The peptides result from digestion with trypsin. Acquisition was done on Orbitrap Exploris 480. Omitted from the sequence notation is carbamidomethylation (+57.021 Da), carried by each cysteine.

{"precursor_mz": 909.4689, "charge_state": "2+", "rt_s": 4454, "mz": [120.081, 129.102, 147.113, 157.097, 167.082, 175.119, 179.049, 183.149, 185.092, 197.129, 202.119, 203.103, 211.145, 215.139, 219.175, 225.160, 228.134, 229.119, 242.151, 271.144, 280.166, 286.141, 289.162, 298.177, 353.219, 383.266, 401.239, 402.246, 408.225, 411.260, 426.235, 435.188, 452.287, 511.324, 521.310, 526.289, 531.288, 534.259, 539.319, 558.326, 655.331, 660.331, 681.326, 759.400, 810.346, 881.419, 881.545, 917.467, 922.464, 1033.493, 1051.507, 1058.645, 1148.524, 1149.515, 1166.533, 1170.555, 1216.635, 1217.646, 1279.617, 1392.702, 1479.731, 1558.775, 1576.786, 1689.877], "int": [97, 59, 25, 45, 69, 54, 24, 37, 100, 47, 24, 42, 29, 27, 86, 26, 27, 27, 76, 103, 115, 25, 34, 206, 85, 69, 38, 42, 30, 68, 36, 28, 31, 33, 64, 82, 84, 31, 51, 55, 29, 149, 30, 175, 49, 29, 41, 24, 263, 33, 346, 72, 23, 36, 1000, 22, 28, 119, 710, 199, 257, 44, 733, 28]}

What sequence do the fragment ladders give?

Converting the precursor at m/z 909.4689 (2+) to neutral mass gives 1816.923 Da.

The y-ion series, read from the C-terminus, with a start of 19.018 (water plus a proton):
y1 175.119: +156.101 = R
y2 289.162: +114.043 = N
y3 402.246: +113.084 = L/I
y4 531.288: +129.042 = E
y5 660.331: +129.043 = E
y6 759.400: +99.069 = V
y7 922.464: +163.064 = Y
y8 1051.507: +129.043 = E
y9 1166.533: +115.026 = D
y10 1279.617: +113.084 = L/I
y11 1392.702: +113.085 = L/I
y12 1479.731: +87.029 = S
y13 1576.786: +97.055 = P
y14 1689.877: +113.091 = L/I
From the last y ion up to MH+: 128.05 = a gap consistent with Q, or A + G

b series, reading in from the N-terminus, initial value a proton (1.007):
b? 242.151: +241.144 = a gap consistent with L/I + Q
b? 426.235: +184.084 = a gap consistent with P + S
b? 539.319: +113.084 = L/I

Result: (128.05 Da)LPSLLDEYVEELNR, incomplete where a mass is shown. Any L could be I.

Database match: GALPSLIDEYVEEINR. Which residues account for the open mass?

The gap of 128.05 is GA, calculated 128.059.
The whole peptide comes to 1816.921 Da, against 1816.923 measured.

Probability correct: 0.99
Marked peaks: 157.10: PS-CO internal, 167.08: PS-H2O internal, 175.12: y1, 183.15: LP-CO internal, 185.09: PS internal, 211.15: LP internal, 228.13: IN internal, 229.12: ID internal, 242.15: b3, 280.17: LPS-H2O internal, 289.16: y2, 298.18: LPS internal, 402.25: y3, 408.23: b5-H2O, 411.26: LPSL internal, 426.24: b5, 511.32: a6, 521.31: b6-H2O, 526.29: PSLID internal, 531.29: y4, 539.32: b6, 655.33: PSLIDE internal, 660.33: y5, 759.40: y6, 922.46: y7, 1033.49: y8-H2O, 1051.51: y8, 1148.52: y9-H2O, 1149.52: y9-NH3, 1166.53: y9, 1279.62: y10, 1392.70: y11, 1479.73: y12, 1558.78: y13-H2O, 1576.79: y13, 1689.88: y14